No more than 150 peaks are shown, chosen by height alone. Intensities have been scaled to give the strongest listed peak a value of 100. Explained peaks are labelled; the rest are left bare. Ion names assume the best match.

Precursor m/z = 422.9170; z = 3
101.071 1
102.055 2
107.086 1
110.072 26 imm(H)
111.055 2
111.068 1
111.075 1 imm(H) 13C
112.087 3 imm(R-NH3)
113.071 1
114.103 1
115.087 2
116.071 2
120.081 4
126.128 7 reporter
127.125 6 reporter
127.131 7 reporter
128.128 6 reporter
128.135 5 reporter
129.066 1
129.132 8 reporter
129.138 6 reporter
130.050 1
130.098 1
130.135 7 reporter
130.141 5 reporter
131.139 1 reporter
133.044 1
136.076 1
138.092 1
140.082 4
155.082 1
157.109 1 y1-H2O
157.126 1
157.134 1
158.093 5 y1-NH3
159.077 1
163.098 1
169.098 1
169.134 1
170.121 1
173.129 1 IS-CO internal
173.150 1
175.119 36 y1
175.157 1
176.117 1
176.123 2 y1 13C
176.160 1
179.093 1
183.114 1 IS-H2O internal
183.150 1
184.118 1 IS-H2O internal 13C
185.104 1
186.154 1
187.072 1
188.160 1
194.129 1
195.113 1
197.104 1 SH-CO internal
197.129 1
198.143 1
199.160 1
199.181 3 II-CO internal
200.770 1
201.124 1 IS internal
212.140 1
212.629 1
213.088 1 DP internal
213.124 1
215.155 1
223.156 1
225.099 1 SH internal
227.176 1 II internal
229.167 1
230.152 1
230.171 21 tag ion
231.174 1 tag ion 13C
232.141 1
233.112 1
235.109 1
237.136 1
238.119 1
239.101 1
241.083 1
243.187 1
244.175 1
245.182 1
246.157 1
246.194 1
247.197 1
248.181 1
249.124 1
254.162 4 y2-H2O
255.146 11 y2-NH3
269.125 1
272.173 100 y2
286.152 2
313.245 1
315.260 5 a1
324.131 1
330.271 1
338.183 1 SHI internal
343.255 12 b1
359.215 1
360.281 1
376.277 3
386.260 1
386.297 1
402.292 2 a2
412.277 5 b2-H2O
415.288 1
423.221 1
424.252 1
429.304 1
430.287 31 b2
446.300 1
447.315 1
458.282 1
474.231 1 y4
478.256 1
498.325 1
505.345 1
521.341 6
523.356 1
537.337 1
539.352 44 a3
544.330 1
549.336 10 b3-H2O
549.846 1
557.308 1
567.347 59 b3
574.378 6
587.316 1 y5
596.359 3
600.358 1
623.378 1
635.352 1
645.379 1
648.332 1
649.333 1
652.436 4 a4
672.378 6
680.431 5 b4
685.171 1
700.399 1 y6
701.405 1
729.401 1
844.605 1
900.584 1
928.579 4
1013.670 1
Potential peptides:
#1 [+229.1629]-ISHIISDPR, probability 99%
Chemical formula: C53[13C]4H96N15[15N]O16
Error: -0.2 ppm
Share of listed intensity explained: 82%
Bonds covered: 7 of 8
From protein: G patch domain-containing protein 2-like (GPATCH2L, Q9NWQ4)
Location: 340-348
Observed mass: 1265.729 Da
Order not fixed by the main ion series: S6-D7

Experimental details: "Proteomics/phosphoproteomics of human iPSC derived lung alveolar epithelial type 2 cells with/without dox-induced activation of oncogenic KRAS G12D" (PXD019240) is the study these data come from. The specimen is from Homo sapiens. Sample conditions: strain: iPSC line with NKX2-1 GFP and SFTPC tdTomato reporters; material: iPSC-derived alveolar epithelial type 2 cells; genotype: doxycycline-inducible KRAS G12D in AAVS1; extract: whole proteome; tmt mix: doxycycline vs vehicle. For digestion, trypsin was used. Data acquired on Q Exactive HF-X. Charge deconvolution was applied to those fragments whose charge was readable.